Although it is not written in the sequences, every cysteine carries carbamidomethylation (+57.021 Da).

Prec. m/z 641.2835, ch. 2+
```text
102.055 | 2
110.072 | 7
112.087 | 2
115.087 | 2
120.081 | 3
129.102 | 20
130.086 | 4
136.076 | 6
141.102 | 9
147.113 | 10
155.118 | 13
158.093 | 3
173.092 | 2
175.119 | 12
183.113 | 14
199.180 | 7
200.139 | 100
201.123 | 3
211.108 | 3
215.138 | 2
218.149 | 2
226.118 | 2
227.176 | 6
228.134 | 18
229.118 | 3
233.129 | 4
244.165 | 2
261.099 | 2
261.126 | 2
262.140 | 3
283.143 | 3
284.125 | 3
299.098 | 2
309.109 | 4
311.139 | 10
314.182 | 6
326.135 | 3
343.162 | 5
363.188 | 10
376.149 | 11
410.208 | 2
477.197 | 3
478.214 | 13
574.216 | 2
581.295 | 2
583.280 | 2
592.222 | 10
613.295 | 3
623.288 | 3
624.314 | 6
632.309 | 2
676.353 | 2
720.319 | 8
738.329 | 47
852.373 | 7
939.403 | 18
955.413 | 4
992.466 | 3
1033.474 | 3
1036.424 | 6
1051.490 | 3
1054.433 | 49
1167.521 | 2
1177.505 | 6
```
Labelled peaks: 129.102 is y1-H2O, 130.086 is y1-NH3, 136.076 is imm(Y), 147.113 is y1, 200.139 is a2, 201.123 is int ID-CO, 211.108 is b2-NH3, 228.134 is b2, 229.118 is int ID, 233.129 is int PY-CO, 261.126 is int PY, 262.140 is y2, 326.135 is b3-NH3, 343.162 is b3, 363.188 is y3, 376.149 is int PYD, 477.197 is int PYDT, 478.214 is y4, 592.222 is int PYDTD, 720.319 is y6-H2O, 738.329 is y6, 852.373 is y7, 939.403 is y8, 1036.424 is y9-H2O, 1054.433 is y9, 1167.521 is y10
Candidate: NIDSNPYDTDK
Confidence in the match: firm
Modified residues: none
Formula: C53H80N14O23
Theoretical neutral mass: 1280.5521 Da
Share of listed intensity explained: 69%
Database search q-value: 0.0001
Protein's organism: Mus musculus
Measured neutral mass: 1280.552 Da
Order taken from the database: P6-Y7

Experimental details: The specimen is from Mus musculus. The sample: genotype: wild type; material: intestine; extract: integral membrane fraction (carbonate-extracted); time: adult. Protein digestion was performed with trypsin.